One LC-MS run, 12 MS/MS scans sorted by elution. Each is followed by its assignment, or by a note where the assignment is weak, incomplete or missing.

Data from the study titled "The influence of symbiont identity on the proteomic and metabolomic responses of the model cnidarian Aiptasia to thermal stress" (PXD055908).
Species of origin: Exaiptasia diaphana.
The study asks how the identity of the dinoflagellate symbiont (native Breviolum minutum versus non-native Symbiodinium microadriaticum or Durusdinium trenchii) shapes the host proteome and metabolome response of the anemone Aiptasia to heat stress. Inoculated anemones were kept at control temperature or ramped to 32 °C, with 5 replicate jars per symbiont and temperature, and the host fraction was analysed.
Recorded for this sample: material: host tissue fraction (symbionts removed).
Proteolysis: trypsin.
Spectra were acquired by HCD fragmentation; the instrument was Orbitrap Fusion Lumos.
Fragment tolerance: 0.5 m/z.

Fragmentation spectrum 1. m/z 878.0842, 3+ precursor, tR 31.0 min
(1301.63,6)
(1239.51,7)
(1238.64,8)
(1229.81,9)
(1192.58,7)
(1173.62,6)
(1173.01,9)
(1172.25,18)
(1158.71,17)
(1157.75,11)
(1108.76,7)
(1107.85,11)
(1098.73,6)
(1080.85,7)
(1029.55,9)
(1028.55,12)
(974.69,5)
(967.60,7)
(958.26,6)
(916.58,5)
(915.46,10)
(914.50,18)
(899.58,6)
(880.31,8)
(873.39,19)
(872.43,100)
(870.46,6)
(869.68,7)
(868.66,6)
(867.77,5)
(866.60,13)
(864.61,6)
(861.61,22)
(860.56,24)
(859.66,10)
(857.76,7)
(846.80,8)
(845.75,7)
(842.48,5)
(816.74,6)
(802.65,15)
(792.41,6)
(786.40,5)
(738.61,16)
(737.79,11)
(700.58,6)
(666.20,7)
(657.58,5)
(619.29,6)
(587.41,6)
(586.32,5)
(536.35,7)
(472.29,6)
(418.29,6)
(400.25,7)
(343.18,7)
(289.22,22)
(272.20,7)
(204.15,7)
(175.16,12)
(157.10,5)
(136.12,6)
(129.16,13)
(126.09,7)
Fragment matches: 289.22 -> y2; 914.50 -> y8; 1172.25 -> b21 2+; 802.65 -> y14 2+; 129.16 -> a1; 175.16 -> y1; 1028.55 -> b9; 737.79 -> y13 2+; 1107.85 -> b20 2+; 915.46 -> y8 M+1; 859.66 -> b15 2+; 1029.55 -> b9 M+1; 400.25 -> y3-H2O; 343.18 -> b3; 1080.85 -> y19 2+; 272.20 -> y2-NH3; 899.58 -> b8; 418.29 -> y3; 472.29 -> b4; 136.12 -> imm. Y; 1301.63 -> b12; 786.40 -> b7; 157.10 -> y1-H2O
Best candidate: RGEENISLEEGSPYRPVNGEENR picked at isotope +1
Est. probability: 0.90
Also possible: RGEENISLEEGSPYRPVN[+0.9840]GEENR (0.10)
The extra dalton could be deamidation or an isotope peak.
Calculated mass: 2630.2321 Da
Source protein: Hemicentin-1-like (A0A913YRP2)

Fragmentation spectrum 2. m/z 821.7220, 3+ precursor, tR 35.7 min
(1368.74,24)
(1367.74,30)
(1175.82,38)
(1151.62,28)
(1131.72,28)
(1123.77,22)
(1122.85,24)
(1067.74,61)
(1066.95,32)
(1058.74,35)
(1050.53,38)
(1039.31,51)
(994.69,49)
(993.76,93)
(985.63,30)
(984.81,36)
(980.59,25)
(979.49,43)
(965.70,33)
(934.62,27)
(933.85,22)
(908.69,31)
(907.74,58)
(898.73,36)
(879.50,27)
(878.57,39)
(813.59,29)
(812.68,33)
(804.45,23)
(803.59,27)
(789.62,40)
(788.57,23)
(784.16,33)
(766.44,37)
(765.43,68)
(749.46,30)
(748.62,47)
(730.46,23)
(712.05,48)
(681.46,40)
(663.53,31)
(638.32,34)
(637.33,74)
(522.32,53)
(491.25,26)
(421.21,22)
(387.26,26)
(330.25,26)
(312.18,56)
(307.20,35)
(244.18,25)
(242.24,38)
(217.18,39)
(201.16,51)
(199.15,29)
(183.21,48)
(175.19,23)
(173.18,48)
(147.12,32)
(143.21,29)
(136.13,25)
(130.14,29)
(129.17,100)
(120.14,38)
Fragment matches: 129.17 -> y1-H2O; 993.76 -> y18 2+; 637.33 -> y5; 765.43 -> y6; 907.74 -> y16 2+; 312.18 -> b3-H2O; 522.32 -> y4; 201.16 -> b2; 183.21 -> b2-H2O; 173.18 -> a2; 712.05 -> y19 3+; 748.62 -> y13 2+; 979.49 -> y8; 681.46 -> b19 3+; 878.57 -> y7; 120.14 -> imm. F; 1050.53 -> y9; 766.44 -> y6 M+1; 307.20 -> y2; 638.32 -> y5 M+1; 147.12 -> y1; 1066.95 -> y19 2+; 1367.74 -> y12; 1151.62 -> y10; 1131.72 -> y20 2+; 879.50 -> y7 M+1; 330.25 -> b3; 980.59 -> y8 M+1; 1368.74 -> y12 M+1; 421.21 -> y3
Best candidate: LSEFGDGNFKTDTATLKDTNC[+57.0215]K picked at isotope +1
Est. probability: 0.98
Calculated mass: 2461.1431 Da

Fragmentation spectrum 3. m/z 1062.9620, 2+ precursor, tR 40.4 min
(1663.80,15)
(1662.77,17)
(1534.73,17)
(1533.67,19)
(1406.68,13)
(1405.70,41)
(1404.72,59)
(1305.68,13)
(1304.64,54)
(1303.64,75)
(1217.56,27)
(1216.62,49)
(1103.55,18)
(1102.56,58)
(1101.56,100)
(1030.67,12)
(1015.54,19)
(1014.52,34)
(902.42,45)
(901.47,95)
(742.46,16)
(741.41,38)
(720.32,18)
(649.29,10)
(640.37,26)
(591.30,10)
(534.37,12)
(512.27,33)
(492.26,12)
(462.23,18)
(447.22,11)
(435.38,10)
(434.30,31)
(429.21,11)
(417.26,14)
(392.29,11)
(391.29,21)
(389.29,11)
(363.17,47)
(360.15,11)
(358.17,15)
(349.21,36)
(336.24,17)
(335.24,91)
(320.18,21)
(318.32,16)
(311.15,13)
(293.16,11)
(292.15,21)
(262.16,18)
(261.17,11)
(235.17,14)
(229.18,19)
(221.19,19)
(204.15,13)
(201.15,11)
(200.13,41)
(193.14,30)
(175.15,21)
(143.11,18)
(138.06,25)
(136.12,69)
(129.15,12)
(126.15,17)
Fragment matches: 1101.56 -> y9; 901.47 -> y7; 335.24 -> a4; 1303.64 -> y11; 136.12 -> imm. Y; 1404.72 -> y12; 1102.56 -> y9 M+1; 1304.64 -> y11 M+1; 1216.62 -> y10; 363.17 -> b4; 902.42 -> y7 M+1; 1405.70 -> y12 M+1; 200.13 -> b3; 741.41 -> y6; 349.21 -> y3; 1014.52 -> y8; 512.27 -> y4; 434.30 -> a5; 1217.56 -> y10 M+1; 640.37 -> y5; 175.15 -> y1; 1533.67 -> y13; 1015.54 -> y8 M+1; 720.32 -> b7; 462.23 -> b5; 143.11 -> b2; 262.16 -> y2; 126.15 -> b2-NH3; 1534.73 -> y13 M+1; 1662.77 -> y14; 742.46 -> y6 M+1; 1663.80 -> y14 M+1; 591.30 -> b6
Best candidate: AAGYVEETSDSIC[+57.0215]TQYSSR picked at isotope +1
Est. probability: 0.99
Calculated mass: 2122.9113 Da
Source protein: Uncharacterized protein (A0A913YBV5)

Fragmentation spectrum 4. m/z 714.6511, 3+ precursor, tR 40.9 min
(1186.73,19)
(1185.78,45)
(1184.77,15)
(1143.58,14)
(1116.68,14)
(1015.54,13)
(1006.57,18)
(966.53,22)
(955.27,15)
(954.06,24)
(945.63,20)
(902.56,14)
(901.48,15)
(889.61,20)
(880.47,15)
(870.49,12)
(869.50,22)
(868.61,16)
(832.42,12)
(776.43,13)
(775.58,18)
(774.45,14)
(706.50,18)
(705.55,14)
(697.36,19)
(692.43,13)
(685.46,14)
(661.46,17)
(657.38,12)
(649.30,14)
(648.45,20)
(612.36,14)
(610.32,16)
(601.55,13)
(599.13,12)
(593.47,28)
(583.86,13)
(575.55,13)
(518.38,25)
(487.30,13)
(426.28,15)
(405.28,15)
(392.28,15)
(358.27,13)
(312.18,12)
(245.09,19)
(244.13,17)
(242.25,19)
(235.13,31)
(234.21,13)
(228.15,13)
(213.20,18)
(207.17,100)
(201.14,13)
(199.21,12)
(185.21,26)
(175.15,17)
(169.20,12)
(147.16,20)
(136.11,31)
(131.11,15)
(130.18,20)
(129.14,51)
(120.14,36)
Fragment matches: 207.17 -> a2; 129.14 -> y1-H2O; 120.14 -> imm. F; 136.11 -> imm. Y; 235.13 -> b2; 518.38 -> y5; 954.06 -> y17 2+; 889.61 -> y16 2+; 147.16 -> y1; 1006.57 -> y10; 775.58 -> y14 2+; 405.28 -> y4; 1143.58 -> y11; 234.21 -> y2
Best candidate: SFEDLYNEHSTNADLGNSK picked at isotope +1
Est. probability: 0.98
Calculated mass: 2139.9345 Da
Source protein: Uncharacterized protein (A0A913WVB6)

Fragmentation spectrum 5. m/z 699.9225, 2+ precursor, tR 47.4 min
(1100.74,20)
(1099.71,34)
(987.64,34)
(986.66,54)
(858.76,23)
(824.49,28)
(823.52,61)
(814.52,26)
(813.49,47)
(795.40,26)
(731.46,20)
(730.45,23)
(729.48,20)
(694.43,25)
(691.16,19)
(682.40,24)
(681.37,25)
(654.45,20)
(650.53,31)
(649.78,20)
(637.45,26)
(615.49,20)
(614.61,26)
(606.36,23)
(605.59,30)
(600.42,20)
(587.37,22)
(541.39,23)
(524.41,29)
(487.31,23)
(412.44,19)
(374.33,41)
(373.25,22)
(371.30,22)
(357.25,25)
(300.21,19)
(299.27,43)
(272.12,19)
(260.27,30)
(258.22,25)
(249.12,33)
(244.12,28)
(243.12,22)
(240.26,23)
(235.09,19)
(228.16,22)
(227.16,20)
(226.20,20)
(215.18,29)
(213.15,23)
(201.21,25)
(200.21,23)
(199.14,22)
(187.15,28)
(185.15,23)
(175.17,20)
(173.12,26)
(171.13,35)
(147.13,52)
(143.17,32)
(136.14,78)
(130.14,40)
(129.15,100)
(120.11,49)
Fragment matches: 129.15 -> y1-H2O; 986.66 -> y8; 147.13 -> y1; 299.27 -> b3; 374.33 -> y3; 171.13 -> b2; 987.64 -> y8 M+1; 1099.71 -> y9; 143.17 -> a2; 260.27 -> y2; 524.41 -> b5-NH3; 614.61 -> y10 2+; 357.25 -> y3-NH3; 487.31 -> y4; 541.39 -> b5; 1100.74 -> y9 M+1; 729.48 -> y6; 600.42 -> y5; 412.44 -> b4
Best candidate: VAQLEKELLNLK picked at isotope +1
Est. probability: 0.99
Calculated mass: 1396.8290 Da
Source protein: Uncharacterized protein (A0A913WWE5)

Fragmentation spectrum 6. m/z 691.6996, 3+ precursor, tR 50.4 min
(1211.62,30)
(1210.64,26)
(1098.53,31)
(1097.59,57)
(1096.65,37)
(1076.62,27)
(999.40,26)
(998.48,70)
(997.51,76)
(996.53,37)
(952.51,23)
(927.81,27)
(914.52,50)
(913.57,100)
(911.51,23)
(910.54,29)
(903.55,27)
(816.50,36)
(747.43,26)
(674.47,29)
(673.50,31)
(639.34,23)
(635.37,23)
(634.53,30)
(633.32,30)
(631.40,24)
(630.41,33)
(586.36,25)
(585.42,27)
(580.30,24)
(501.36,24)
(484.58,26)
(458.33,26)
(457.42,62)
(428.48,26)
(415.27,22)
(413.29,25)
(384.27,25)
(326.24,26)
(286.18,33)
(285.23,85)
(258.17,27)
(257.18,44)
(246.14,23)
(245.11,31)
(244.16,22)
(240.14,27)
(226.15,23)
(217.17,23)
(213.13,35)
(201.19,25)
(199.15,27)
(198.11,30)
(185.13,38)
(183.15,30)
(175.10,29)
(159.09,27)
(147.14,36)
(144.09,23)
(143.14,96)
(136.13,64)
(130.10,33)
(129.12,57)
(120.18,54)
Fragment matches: 913.57 -> y9; 143.14 -> b2 2+; 285.23 -> b2; 136.13 -> imm. Y; 457.42 -> y9 2+; 129.12 -> y1-H2O; 120.18 -> imm. F; 914.52 -> y9 M+1; 257.18 -> a2 or y3-H2O; 996.53 -> b8; 816.50 -> y8; 147.14 -> y1; 630.41 -> y6; 1076.62 -> y10; 201.19 -> y2-NH3; 413.29 -> b3; 580.30 -> b9 2+; 501.36 -> y5; 639.34 -> b5
Best candidate: FHKEPFPLYPGEEIIGAK picked at isotope +1
Est. probability: 0.99
Calculated mass: 2071.0779 Da
Source protein: Major vault protein (A0A913WX96)

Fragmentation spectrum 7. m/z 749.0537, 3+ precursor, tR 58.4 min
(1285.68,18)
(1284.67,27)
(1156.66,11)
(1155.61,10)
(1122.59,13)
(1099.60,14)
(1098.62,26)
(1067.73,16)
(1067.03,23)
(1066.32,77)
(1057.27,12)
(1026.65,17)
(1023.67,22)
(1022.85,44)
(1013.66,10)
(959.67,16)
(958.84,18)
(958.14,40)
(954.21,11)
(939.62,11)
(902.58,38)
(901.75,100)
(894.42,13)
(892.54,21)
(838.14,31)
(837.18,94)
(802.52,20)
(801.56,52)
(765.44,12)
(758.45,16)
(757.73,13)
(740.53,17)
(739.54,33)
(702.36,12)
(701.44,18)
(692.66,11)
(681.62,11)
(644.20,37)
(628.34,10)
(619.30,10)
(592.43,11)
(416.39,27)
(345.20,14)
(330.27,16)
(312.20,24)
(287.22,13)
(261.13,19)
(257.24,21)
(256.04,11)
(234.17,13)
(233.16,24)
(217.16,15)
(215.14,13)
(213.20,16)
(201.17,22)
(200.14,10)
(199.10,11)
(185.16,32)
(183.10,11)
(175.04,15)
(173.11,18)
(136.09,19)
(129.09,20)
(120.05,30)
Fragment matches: 901.75 -> y16 2+; 837.18 -> y15 2+; 1066.32 -> y19 2+; 801.56 -> y14 2+; 1022.85 -> y18 2+; 958.14 -> y17 2+; 644.20 -> y11 2+; 416.39 -> y3; 312.20 -> b3-H2O; 201.17 -> b2; 173.11 -> a2; 701.44 -> y12 2+; 1026.65 -> b19-H2O 2+; 330.27 -> b3; 175.04 -> y1; 183.10 -> b2-H2O
Best candidate: ISELEASIDSLRVENGDLQR picked at isotope +1
Est. probability: 0.99
Calculated mass: 2243.1394 Da
Source protein: Uncharacterized protein (A0A913WWE5)

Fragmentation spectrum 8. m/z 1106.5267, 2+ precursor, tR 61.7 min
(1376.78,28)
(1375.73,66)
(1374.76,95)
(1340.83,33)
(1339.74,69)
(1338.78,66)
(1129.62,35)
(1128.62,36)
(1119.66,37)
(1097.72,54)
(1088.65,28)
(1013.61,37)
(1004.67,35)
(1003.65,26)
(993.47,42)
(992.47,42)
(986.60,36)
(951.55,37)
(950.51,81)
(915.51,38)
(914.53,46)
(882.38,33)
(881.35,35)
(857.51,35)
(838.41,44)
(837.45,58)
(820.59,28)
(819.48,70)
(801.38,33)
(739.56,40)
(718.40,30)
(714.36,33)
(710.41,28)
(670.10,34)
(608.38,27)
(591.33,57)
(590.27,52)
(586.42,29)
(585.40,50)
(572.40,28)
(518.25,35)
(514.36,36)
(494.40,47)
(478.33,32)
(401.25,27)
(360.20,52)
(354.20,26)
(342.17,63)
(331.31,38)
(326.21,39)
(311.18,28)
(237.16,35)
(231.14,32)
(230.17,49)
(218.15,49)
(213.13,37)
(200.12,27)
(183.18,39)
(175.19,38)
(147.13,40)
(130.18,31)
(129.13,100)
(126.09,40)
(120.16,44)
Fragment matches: 129.13 -> y1-H2O; 1374.76 -> y11; 819.48 -> b7-H2O; 1375.73 -> y11 M+1; 342.17 -> b3-H2O; 837.45 -> b7; 360.20 -> b3; 590.27 -> b5-H2O; 218.15 -> y2; 494.40 -> y4; 120.16 -> imm. F; 147.13 -> y1; 331.31 -> y3; 213.13 -> b2-H2O; 986.60 -> y8; 857.51 -> y7; 718.40 -> b6-H2O; 710.41 -> y6; 820.59 -> b7-H2O M+1; 608.38 -> b5; 200.12 -> y2-H2O
Best candidate: ETEFTKTPYQEFTDYLAK picked at isotope +1
Est. probability: 0.99
Calculated mass: 2210.0419 Da
Source protein: Small ribosomal subunit protein uS5 (A0A913X5W6)

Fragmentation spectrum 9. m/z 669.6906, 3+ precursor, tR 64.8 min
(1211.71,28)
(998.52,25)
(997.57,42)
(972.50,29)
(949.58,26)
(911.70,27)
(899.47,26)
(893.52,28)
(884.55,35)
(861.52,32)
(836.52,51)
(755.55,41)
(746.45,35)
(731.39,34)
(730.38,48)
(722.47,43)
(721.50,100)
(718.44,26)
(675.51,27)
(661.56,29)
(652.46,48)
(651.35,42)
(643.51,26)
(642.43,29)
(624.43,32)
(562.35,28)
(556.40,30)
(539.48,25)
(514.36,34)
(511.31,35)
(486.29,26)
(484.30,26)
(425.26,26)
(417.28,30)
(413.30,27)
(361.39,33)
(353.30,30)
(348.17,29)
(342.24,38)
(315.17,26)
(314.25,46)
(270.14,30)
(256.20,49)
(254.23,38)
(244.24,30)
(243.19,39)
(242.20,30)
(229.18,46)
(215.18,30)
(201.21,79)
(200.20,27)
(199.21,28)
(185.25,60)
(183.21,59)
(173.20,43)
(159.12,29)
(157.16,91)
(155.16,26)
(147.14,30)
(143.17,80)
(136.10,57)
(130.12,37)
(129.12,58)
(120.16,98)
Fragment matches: 721.50 -> y6; 120.16 -> imm. F; 157.16 -> a2; 185.25 -> b2; 129.12 -> y1-H2O; 836.52 -> y7; 256.20 -> b3; 722.47 -> y6 M+1; 755.55 -> y13 2+; 511.31 -> y4; 361.39 -> y6 2+; 624.43 -> y5; 147.14 -> y1; 242.20 -> y2-H2O; 661.56 -> y11-H2O 2+; 893.52 -> b9-H2O; 1211.71 -> y10; 911.70 -> b9; 949.58 -> y8
Best candidate: AIANQVAQDFLDPLGH[+57.0215]LK
Est. probability: 0.70
Also possible: none of these (0.30)

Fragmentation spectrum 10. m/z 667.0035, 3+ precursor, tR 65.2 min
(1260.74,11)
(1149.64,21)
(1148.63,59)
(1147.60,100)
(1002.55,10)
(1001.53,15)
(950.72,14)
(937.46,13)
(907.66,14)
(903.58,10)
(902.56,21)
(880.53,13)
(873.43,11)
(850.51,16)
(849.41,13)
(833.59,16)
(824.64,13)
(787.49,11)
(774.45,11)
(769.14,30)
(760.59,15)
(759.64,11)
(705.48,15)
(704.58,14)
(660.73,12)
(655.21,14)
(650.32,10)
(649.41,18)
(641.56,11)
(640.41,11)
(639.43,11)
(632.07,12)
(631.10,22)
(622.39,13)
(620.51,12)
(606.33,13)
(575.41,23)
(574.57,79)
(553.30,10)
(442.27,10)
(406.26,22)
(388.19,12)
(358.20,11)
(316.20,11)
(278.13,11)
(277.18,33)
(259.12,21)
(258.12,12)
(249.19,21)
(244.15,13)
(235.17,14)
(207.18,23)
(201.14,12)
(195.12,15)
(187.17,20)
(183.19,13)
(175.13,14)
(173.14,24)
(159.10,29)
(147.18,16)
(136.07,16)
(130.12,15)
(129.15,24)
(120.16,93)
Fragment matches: 1147.60 -> y9; 120.16 -> imm. F; 574.57 -> y9 2+; 1148.63 -> y9 M+1; 769.14 -> y12 2+; 159.10 -> a2; 129.15 -> y1-H2O; 631.10 -> y10 2+; 187.17 -> b2; 833.59 -> y13 2+; 147.18 -> y1; 136.07 -> imm. Y; 704.58 -> y11 2+; 950.72 -> y15 2+; 937.46 -> y7; 258.12 -> y2-NH3; 1260.74 -> y10; 316.20 -> b3-H2O; 774.45 -> y6
Best candidate: VSFEEFLPIYH[+57.0215]SAFQK
Est. probability: 0.65
Also possible: none of these (0.35)

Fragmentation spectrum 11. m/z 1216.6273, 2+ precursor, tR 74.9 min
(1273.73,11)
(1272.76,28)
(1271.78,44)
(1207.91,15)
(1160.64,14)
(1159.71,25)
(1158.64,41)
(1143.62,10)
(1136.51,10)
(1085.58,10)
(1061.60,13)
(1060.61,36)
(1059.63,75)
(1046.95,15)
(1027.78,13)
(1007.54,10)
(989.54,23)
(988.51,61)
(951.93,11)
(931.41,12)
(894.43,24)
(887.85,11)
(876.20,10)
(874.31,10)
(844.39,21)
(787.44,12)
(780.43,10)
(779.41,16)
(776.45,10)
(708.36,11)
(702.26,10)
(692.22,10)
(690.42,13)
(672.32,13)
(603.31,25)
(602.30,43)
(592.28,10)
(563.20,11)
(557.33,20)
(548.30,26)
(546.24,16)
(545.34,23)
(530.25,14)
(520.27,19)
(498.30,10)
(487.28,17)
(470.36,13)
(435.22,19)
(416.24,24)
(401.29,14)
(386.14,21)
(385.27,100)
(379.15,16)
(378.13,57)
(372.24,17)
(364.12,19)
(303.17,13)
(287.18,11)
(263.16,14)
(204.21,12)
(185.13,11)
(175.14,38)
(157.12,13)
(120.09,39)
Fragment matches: 385.27 -> y3; 1059.63 -> y11; 988.51 -> y10; 1271.78 -> y13; 1158.64 -> y12; 120.09 -> imm. F; 175.14 -> y1; 1060.61 -> y11 M+1; 1272.76 -> y13 M+1; 548.30 -> b5; 1159.71 -> y12 M+1; 989.54 -> y10 M+1; 844.39 -> y8; 386.14 -> y3 M+1; 557.33 -> y5; 520.27 -> a5; 530.25 -> b5-H2O; 401.29 -> b4; 157.12 -> a2 or y1-H2O; 931.41 -> y9; 185.13 -> b2; 776.45 -> b7; 1143.62 -> b12-NH3
Best candidate: AITDFIDGGGNVLVAGSSSIGDPLR picked at isotope +1
Est. probability: 0.99
Calculated mass: 2430.2391 Da
Source protein: Dolichyl-diphosphooligosaccharide--protein glycosyltransferase 48 kDa subunit (A0A913X7Z8)

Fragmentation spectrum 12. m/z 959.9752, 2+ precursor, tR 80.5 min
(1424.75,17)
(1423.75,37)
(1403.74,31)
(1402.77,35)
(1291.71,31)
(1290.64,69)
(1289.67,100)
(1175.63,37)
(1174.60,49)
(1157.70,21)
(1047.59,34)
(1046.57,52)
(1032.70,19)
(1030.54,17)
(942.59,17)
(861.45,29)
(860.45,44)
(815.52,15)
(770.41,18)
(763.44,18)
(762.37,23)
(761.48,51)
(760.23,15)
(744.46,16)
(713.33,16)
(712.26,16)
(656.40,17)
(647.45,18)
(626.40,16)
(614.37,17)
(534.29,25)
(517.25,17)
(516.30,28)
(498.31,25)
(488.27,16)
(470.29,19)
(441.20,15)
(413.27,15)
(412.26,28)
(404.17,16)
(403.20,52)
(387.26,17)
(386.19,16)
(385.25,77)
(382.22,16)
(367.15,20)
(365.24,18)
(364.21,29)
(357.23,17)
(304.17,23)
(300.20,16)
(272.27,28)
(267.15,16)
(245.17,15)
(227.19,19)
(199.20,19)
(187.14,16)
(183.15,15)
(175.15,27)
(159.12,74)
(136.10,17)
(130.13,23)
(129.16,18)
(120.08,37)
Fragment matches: 1289.67 -> y10; 385.25 -> b3-H2O; 159.12 -> imm. W; 1290.64 -> y10 M+1; 1046.57 -> y8; 403.20 -> b3; 761.48 -> y6; 1174.60 -> y9; 860.45 -> y7; 1175.63 -> y9 M+1; 1402.77 -> y11; 1047.59 -> y8 M+1; 1403.74 -> y11 M+1; 861.45 -> y7 M+1; 516.30 -> b4; 175.15 -> y1; 534.29 -> y4; 498.31 -> b4-H2O; 304.17 -> y2; 762.37 -> y6 M+1; 1157.70 -> b9; 199.20 -> b2-H2O; 647.45 -> y5; 1030.54 -> a8; 386.19 -> b3-H2O M+1; 488.27 -> a4; 404.17 -> b3 M+1; 744.46 -> b6
Best candidate: ESWLIDQWVNLTEER picked at isotope +1
Est. probability: 0.99
Calculated mass: 1916.9268 Da
Source protein: Kinesin-like protein KIF13A (A0A913YII7)